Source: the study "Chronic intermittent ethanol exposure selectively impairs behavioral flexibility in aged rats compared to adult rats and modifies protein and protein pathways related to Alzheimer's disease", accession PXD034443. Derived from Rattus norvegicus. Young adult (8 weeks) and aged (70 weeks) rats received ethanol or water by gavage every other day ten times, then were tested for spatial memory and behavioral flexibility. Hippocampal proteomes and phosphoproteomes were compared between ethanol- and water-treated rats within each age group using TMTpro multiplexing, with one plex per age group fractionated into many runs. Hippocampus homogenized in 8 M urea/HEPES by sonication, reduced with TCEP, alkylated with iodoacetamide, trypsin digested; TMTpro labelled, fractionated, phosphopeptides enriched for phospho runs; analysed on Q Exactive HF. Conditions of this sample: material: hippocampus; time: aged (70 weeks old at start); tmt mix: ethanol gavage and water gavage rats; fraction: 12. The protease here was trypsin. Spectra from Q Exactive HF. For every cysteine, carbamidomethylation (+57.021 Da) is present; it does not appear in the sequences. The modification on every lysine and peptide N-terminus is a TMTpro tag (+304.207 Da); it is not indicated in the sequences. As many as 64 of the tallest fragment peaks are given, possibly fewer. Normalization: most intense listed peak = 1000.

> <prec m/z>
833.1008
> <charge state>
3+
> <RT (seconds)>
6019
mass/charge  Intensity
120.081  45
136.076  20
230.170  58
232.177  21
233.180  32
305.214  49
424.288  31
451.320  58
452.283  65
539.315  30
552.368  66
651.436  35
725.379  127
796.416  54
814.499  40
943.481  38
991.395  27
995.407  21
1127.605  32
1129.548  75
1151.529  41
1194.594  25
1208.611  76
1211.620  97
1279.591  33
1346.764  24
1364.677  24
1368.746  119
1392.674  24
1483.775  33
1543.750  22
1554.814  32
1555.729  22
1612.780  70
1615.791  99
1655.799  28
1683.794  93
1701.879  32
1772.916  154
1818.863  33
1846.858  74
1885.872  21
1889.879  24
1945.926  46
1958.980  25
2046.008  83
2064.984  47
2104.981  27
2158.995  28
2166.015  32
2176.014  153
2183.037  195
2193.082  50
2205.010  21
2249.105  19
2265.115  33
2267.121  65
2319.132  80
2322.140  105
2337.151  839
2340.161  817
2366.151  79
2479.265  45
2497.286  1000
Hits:
* FSADAFADQLYQYVTK with a sodium ion in place of a proton (+21.982 Da); the site is not settled (high, 90%)
Assignments:
mz,ion
120.081,Imm-F
136.076,Imm-Y
305.214,intact tag
424.288,a1
451.320,y1
452.283,b1
539.315,b2
552.368,y2
651.436,y3
725.379,b4
796.416,b5
814.499,y4
943.481,b6
1151.529,b8
1279.591,b9
1346.764,y8
1364.677,a10
1392.674,b10
1483.775,y9
1554.814,y10
1555.729,b11
1655.799,a12
1683.794,b12
1701.879,y11
1772.916,y12
1818.863,a13
1846.858,b13
1945.926,b14
1958.980,y14
2046.008,y15
2497.286,precursor